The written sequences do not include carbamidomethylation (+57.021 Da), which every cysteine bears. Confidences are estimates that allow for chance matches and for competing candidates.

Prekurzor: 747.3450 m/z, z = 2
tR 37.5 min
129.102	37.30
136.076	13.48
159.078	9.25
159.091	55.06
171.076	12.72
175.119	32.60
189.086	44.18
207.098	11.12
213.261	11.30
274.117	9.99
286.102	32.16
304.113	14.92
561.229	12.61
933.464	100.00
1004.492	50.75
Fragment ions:
- 159.091: imm W
- 171.076: b2-H2O
- 189.086: b2
- 207.098: y2
- 286.102: b3-H2O
- 304.113: b3
- 561.229: b5
- 933.464: y9
- 1004.492: y10
Sequences that fit:
1) STDWAPVRAESSTS (0.90)
Modifications: none | Molecular formula: C62H96N18O25 | Monoisotopic mass: 1492.6794 Da | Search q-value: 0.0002 | Neutral mass: 1492.675 Da | Residues the ladder does not order: S1-T2, P6-S12, T13-S14

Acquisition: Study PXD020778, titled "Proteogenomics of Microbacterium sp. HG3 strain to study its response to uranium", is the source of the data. The specimen is from Microbacterium sp. Proteins were digested with trypsin. MS/MS acquired on Q Exactive HF.